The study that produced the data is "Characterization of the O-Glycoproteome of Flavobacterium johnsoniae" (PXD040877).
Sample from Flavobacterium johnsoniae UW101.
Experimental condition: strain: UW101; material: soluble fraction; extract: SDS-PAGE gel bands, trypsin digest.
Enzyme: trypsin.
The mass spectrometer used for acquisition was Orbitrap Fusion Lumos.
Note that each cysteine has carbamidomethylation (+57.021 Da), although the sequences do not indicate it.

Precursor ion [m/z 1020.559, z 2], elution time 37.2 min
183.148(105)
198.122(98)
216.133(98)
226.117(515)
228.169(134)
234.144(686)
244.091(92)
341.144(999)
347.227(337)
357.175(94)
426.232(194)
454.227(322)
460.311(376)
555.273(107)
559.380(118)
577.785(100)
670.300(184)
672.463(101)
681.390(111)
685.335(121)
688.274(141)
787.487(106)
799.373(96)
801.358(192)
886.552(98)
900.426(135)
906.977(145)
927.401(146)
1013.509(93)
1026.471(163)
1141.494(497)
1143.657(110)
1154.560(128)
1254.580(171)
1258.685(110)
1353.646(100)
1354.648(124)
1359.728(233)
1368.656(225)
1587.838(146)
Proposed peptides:
1. KVPQDITDQEVDLVLISK	99%
Modifications: none | Molecular formula: C90H154N22O31 | Monoisotopic mass: 2039.1150 Da | Intensity explained: 72% | Bonds covered: 12 of 17 | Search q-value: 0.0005 | Protein: Chain length determinant protein (Fjoh_1029, A5FL56) | Taxon: Flavobacterium johnsoniae | Measured neutral mass: 2039.103 Da | Residues whose order the peaks leave open: K1-V2, P3-Q4, D5-I6, Q9-E10, S17-K18
Ions assigned:
internal PQ-CO 198.122
y2-H2O 216.133
internal PQ 226.117
b2 228.169
y2 234.144
internal QD 244.091
internal PQD 341.144
y3 347.227
internal QDI 357.175
internal PQDI 454.227
y4 460.311
internal PQDIT 555.273
y5 559.380
b10^2 577.785
internal PQDITD 670.300
y6 672.463
b6 681.390
y7 787.487
y8 886.552
y16^2 906.977
y10 1143.657
b10 1154.560
y11 1258.685
y12 1359.728
b12 1368.656
y14 1587.838